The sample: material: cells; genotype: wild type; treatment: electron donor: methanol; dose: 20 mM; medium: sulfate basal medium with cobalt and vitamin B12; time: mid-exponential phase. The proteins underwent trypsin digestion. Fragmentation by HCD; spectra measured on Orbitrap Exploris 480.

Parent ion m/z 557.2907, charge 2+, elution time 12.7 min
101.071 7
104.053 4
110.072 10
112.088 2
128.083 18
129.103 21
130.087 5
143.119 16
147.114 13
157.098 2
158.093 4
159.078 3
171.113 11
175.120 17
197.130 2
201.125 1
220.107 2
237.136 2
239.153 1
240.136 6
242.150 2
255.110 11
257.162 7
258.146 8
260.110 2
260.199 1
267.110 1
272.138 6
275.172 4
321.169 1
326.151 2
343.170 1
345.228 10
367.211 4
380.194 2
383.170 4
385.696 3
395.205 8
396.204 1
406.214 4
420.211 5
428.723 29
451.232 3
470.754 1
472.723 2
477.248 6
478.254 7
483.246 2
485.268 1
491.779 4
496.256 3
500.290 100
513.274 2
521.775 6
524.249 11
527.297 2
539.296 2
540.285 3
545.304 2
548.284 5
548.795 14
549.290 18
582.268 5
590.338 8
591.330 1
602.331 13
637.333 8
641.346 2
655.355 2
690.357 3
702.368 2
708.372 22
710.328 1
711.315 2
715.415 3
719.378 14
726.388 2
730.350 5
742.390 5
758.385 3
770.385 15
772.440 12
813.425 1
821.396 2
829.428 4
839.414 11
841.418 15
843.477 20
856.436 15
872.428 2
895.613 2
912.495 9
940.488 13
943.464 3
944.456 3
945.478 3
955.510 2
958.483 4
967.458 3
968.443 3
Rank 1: ASVHEIAMQK, high, 99%
Monoisotopic mass: 1112.5648 Da
Mass error: +1.8 ppm
Share of listed intensity explained: 37%
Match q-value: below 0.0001
Protein: HlyD family secretion protein (C3Y92_18950, A0A4P6HPH9)
Location: 259-268
Observed mass: 1112.567 Da
Order not fixed by the main ion series: none
Explained peaks:
immonium Q	101.071
immonium M	104.053
immonium H	110.072
y1-H2O+	129.103
y1-NH3+	130.087
y1+	147.114
b2+	159.078
b3-H2O+	240.136
y2-H2O+	257.162
b3+	258.146
y2+	275.172
a4+	367.211
int HEI	380.194
b4+	395.205
y3+	406.214
b8++	420.211
y7++	428.723
int HEIA	451.232
y4+	477.248
y8++	478.254
a5+	496.256
y9++	521.775
b5+	524.249
precursor-H2O++	548.284
y5+	590.338
b6+	637.333
b7-H2O+	690.357
b7+	708.372
y6+	719.378
b8-H2O+	821.396
b8+	839.414
y7+	856.436
y8+	955.510
Probable second peptide in the scan: DRAGLGAEAVR, charge 2, m/z 557.81; its peaks: y1+ 175.120, b2+ 272.138, y3+ 345.228, y5+ 545.304, y6+ 602.331, y7+ 715.415, b8+ 770.385, y8+ 772.440, b9+ 841.418, y9+ 843.477, b10+ 940.488